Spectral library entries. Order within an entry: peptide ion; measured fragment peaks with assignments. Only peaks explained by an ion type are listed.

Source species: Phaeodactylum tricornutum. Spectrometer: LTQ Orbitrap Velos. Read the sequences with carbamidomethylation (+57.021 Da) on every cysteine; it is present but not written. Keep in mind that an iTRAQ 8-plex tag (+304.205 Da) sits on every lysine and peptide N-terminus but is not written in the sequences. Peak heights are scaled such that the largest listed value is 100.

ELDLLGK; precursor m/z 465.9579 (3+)
```text
201.123 (1) <internal LD-CO>
226.163 (1) <y1²⁺>
229.118 (5) <internal LD>
254.673 (1) <y2²⁺>
305.215 (2) <intact tag>
311.214 (2) <y3²⁺>
434.252 (17) <b1>
451.315 (12) <y1>
508.336 (70) <y2>
547.337 (6) <b2>
621.421 (13) <y3>
644.348 (2) <b3-H2O>
662.362 (100) <b3>
747.452 (5) <a4>
775.446 (44) <b4>
```
Estimated confidence: 98%

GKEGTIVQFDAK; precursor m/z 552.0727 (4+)
```text
101.071 (7) <imm. Q>
159.076 (4) <internal GT>
187.071 (2) <internal EG>
228.134 (7) <internal VQ>
235.108 (4) <internal FD-CO>
261.681 (3) <y2²⁺>
263.103 (6) <internal FD>
305.214 (13) <intact tag>
391.161 (4) <internal QFD>
397.767 (7) <b2²⁺>
447.751 (5) <y5-H2O²⁺>
451.316 (43) <y1>
462.289 (10) <b3²⁺>
490.801 (12) <b4²⁺>
522.353 (44) <y2>
532.318 (41) <b5-H2O²⁺>
541.323 (89) <b5²⁺>
588.861 (11) <b6-H2O²⁺>
597.866 (100) <b6²⁺>
619.370 (2) <y3-H2O>
637.379 (37) <y3>
647.400 (58) <b7²⁺>
711.430 (38) <b8²⁺>
766.435 (2) <y4-H2O>
784.447 (30) <y4>
842.474 (6) <b10²⁺>
894.497 (2) <y5-H2O>
895.480 (10) <y5-NH3>
912.510 (7) <y5>
1293.801 (2) <b7>
```
Estimated confidence: 99%